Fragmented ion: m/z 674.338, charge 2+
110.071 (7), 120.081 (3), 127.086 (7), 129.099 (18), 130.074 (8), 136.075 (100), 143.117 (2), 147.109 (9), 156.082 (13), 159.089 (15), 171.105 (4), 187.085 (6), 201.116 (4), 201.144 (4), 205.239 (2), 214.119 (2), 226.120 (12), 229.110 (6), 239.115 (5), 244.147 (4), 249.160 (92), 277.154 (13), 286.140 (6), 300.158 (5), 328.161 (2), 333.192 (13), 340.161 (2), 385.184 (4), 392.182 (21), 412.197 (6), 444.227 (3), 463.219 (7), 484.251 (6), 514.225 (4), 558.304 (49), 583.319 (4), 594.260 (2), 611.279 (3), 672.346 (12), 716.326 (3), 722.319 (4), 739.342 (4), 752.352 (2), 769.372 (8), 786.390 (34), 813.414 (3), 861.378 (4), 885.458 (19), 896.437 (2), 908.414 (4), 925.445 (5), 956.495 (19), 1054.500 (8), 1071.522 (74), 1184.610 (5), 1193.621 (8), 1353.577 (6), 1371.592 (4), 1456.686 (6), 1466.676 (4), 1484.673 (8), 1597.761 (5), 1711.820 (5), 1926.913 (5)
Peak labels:
  333.19 y2
  558.30 y4
  672.35 y5
  786.39 y6
  885.46 y7
  956.50 y8
  1071.52 y9
  1184.61 y10
  277.15 b2
  392.18 b3
  463.22 b4
  444.23 y3-NH3
  328.16 y5-NH3²⁺
  385.18 y6-NH3²⁺
  1054.50 y9-NH3
  249.16 a2
  214.12 int VN
  226.12 int PQ
  286.14 int DAV
  300.16 int IDA
  340.16 int NPQ
  412.20 int PQW
  136.08 imm(Y)
Sequences that fit:
1. YIDAVNNPQWK - 99%
Modified residues: none
Elemental formula: C62H90N16O18
Intensity explained: 69%
Bonds covered: 8 of 10
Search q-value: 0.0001
Order taken from the database: P8-Q9, W10-K11

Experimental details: Cleaved with trypsin.